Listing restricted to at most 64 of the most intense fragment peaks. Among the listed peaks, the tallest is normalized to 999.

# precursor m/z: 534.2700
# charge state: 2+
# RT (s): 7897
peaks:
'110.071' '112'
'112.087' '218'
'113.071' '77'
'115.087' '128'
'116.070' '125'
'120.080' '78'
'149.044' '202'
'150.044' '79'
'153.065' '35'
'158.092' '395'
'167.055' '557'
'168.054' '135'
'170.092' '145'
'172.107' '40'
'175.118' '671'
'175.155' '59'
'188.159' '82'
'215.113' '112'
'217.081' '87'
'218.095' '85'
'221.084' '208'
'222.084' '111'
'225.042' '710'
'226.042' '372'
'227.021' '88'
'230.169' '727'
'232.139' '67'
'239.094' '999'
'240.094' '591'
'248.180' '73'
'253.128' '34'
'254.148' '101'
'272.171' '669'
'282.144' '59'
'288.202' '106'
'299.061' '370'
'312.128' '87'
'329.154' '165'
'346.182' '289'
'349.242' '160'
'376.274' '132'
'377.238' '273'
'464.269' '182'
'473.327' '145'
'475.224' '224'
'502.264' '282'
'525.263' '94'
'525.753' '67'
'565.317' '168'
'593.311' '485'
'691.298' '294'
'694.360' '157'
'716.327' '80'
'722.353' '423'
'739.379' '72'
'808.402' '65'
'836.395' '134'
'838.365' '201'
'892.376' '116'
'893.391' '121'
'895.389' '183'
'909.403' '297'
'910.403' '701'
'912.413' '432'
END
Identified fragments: tag ion 230.17; y(1) 175.12; b(3) 593.31; b(4) 722.35; y(1)-NH3 158.09; y(6) 691.30; y(3) 346.18; b(1) 377.24; y(4) 475.22; imm. R-NH3 112.09; b(2) 464.27; a(3) 565.32; y(3)-NH3 329.15; a(1) 349.24; a(4) 694.36; b(5) 836.40; y(2)-NH3 215.11; precursor-H2O(2+) 525.26; imm. F 120.08; y(2) 232.14; precursor-NH3(2+) 525.75; a(5) 808.40
Peptide call: [TMT6plex]-FSEENGR 99%
Mods: a TMT 6/10/11-plex tag on the N-terminus | Chemical formula: C42[13C]4H71N12[15N]O16 | Theoretical neutral mass: 1066.5246 Da | Bond coverage: 6 of 6 | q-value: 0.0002 | Source protein: Kinesin motor domain-containing protein (CHLRE_19g750197v5, A0A2K3CNE1) | Protein's organism: Chlamydomonas reinhardtii | Observed mass: 1066.525 Da | Residues the ladder does not order: none

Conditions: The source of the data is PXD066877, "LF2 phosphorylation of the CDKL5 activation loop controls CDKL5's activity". Sample source (organism): Chlamydomonas reinhardtii. The sample: method: TMT 6-plex, Q Exactive Plus. For digestion, trypsin was used. The technique used to fragment the peptides was HCD.